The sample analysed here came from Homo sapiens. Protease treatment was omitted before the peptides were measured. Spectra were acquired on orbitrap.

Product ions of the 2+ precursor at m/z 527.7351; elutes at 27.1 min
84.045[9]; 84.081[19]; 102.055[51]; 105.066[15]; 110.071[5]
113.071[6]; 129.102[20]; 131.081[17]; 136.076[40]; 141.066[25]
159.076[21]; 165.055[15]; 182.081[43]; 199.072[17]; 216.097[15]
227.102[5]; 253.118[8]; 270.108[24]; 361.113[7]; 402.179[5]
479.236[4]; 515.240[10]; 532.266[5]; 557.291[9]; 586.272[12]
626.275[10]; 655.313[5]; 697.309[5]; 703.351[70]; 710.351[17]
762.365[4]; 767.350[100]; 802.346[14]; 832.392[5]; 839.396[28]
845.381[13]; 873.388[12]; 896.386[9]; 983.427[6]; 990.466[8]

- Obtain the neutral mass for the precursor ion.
  1053.456 Da, obtained as 2 × (m/z − 1.00728).

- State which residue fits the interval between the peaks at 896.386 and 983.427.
  Peak-to-peak difference 87.041; matches serine (S), residue mass 87.032.

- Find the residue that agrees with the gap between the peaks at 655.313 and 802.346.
  The observed gap, 147.033, agrees with the residue mass of methionine (M) with oxidation, 147.035.

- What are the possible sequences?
  ASEPRNM(ox)AY
Probability: 0.99

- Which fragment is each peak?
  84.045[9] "imm E-H2O"; 84.081[19] "n/a"; 102.055[51] "imm E"; 105.066[15] "n/a"; 110.071[5] "n/a"
113.071[6] "n/a"; 129.102[20] "n/a"; 131.081[17] "a2"; 136.076[40] "imm Y"; 141.066[25] "b2-H2O"
159.076[21] "b2"; 165.055[15] "n/a"; 182.081[43] "y1"; 199.072[17] "n/a"; 216.097[15] "n/a"
227.102[5] "internal EP"; 253.118[8] "y2"; 270.108[24] "b3-H2O"; 361.113[7] "n/a"; 402.179[5] "n/a"
479.236[4] "n/a"; 515.240[10] "internal PRNM(ox)"; 532.266[5] "n/a"; 557.291[9] "n/a"; 586.272[12] "internal PRNM(ox)A"
626.275[10] "n/a"; 655.313[5] "b6"; 697.309[5] "n/a"; 703.351[70] "y6-CH4SO"; 710.351[17] "n/a"
762.365[4] "n/a"; 767.350[100] "y6"; 802.346[14] "b7"; 832.392[5] "y7-CH4SO"; 839.396[28] "n/a"
845.381[13] "n/a"; 873.388[12] "b8"; 896.386[9] "y7"; 983.427[6] "y8"; 990.466[8] "n/a"